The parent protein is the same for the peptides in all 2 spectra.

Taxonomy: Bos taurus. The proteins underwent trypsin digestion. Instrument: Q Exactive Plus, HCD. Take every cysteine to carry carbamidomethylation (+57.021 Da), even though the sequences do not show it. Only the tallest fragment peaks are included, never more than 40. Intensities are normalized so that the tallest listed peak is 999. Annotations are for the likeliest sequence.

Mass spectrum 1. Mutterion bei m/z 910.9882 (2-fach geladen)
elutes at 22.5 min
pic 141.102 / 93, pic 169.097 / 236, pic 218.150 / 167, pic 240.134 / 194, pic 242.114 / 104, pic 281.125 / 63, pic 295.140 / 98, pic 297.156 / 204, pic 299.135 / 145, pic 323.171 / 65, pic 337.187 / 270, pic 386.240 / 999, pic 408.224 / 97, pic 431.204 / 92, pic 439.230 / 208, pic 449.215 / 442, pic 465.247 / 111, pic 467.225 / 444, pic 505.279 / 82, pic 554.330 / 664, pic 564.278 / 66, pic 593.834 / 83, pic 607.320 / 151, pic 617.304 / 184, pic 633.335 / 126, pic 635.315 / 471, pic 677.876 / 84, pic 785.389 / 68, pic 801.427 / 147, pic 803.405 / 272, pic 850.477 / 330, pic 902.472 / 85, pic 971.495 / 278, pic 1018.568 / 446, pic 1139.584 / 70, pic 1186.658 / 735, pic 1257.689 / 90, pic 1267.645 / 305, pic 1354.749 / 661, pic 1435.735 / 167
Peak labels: [(141.102, "internal-PA-CO"), (169.097, "internal-PA"), (218.150, "y2"), (240.134, "internal-APA"), (242.114, "b3"), (281.125, "b4-H2O"), (297.156, "internal-PAQ"), (299.135, "b4"), (323.171, "internal-GPAP"), (337.187, "internal-PAPA"), (386.240, "y4"), (408.224, "internal-PAPAA"), (439.230, "a6"), (449.215, "b6-H2O"), (465.247, "internal-PAPAQ"), (467.225, "b6"), (505.279, "internal-PAPAPA"), (554.330, "y6"), (564.278, "b7"), (593.834, "y13²⁺"), (607.320, "a8"), (617.304, "b8-H2O"), (635.315, "b8"), (677.876, "y15²⁺"), (785.389, "b10-H2O"), (803.405, "b10"), (850.477, "y9"), (902.472, "p-NH3²⁺"), (971.495, "b12"), (1018.568, "y11"), (1139.584, "b14"), (1186.658, "y13"), (1257.689, "y14"), (1267.645, "b15"), (1354.749, "y15"), (1435.735, "b17")]
Peptide call: PGSGPAPAPAPAPAQPAPAAK
P(correct): 99%

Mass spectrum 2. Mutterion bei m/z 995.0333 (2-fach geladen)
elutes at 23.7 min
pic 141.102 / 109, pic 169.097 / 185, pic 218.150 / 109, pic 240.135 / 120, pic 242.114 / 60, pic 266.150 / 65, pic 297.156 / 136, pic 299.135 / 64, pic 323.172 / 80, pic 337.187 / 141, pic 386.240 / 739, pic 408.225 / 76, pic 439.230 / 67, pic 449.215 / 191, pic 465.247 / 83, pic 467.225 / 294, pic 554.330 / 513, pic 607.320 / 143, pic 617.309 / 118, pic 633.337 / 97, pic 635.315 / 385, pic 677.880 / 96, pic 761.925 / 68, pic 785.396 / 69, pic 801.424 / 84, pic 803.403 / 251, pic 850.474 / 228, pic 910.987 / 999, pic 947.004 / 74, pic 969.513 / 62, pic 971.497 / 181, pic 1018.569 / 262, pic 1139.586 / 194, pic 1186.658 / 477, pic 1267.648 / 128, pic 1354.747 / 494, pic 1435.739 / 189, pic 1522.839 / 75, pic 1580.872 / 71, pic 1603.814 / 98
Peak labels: [(141.102, "a2"), (169.097, "b2"), (218.150, "y2"), (240.135, "internal-APA"), (242.114, "internal-PGS"), (266.150, "b3"), (297.156, "internal-PAQ"), (299.135, "internal-PGSG"), (323.172, "b4"), (337.187, "internal-PAPA"), (386.240, "y4"), (408.225, "internal-PAPAA"), (439.230, "a6"), (449.215, "b6-H2O"), (465.247, "internal-PAPAQ"), (467.225, "b6"), (554.330, "y6"), (607.320, "a8"), (617.309, "b8-H2O"), (635.315, "b8"), (677.880, "y15²⁺"), (761.925, "y17²⁺"), (785.396, "b10-H2O"), (803.403, "b10"), (850.474, "y9"), (910.987, "y21²⁺"), (971.497, "b12"), (1018.569, "y11"), (1139.586, "b14"), (1186.658, "y13"), (1354.747, "y15"), (1435.739, "b17"), (1522.839, "y17"), (1603.814, "b19")]
Peptide call: PAPGSGPAPAPAPAPAQPAPAAK
P(correct): 99%

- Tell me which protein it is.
  Beta-crystallin B1 (CRYBB1, P07318).

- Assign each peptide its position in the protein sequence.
  PAPGSGPAPAPAPAPAQPAPAAK (30-52), PGSGPAPAPAPAPAQPAPAAK (32-52).

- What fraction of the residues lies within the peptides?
  Out of 253 residues, 23; that is 9%.